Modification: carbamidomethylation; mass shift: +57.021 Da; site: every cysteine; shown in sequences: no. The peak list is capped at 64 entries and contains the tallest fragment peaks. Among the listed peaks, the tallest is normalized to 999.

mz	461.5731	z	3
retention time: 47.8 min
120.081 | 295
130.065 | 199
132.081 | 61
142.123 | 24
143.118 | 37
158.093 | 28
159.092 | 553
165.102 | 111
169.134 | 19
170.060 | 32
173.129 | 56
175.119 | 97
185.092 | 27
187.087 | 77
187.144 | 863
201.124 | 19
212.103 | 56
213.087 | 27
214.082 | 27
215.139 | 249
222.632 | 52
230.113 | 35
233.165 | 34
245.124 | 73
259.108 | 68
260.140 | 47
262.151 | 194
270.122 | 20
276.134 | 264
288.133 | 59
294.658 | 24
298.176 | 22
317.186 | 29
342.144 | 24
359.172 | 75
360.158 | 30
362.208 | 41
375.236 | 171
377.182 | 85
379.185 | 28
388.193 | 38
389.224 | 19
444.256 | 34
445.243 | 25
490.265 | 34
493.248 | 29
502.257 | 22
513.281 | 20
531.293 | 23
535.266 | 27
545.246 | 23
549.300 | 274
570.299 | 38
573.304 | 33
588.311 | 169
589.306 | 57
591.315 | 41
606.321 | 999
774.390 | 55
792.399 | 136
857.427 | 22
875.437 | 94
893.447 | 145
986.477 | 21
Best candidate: TLFQTWGSSISR (99%)
PTMs: none
Theoretical neutral mass: 1381.6990 Da
Precursor mass error: -1.1 ppm
Backbone bonds with an ion: 9 of 11
Protein match: Fanconi anemia group M protein (FANCM, Q8IYD8)
Location: 7-18
Order not shown by the fragments: T1-L2
Annotated peaks:
- y6, 606.32
- a2, 187.14
- imm(W), 159.09
- imm(F), 120.08
- y5, 549.30
- internal FQ, 276.13
- b2, 215.14
- y2, 262.15
- y3, 375.24
- y6-H2O, 588.31
- y8, 893.45
- y7, 792.40
- y1, 175.12
- y8-H2O, 875.44
- internal FQT, 377.18
- internal FQT-H2O, 359.17
- y2-NH3, 245.12
- internal TW, 288.13
- internal SI-CO, 173.13
- internal QT-H2O, 212.10
- y7-H2O, 774.39
- y4-H2O^2, 222.63
- internal TW-CO, 260.14
- b3, 362.21
- b5, 591.32
- y7-NH3^2, 388.19
- internal QT, 230.11
- b4, 490.27
- y4-H2O, 444.26
- b5-H2O, 573.30
- y1-NH3, 158.09
- y4-NH3, 445.24
- y6-H2O^2, 294.66
- y5-H2O, 531.29
- internal TW-H2O, 270.12
- internal SI, 201.12

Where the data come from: Species of origin: Homo sapiens. Digestion protease: trypsin. The method of fragmentation was HCD.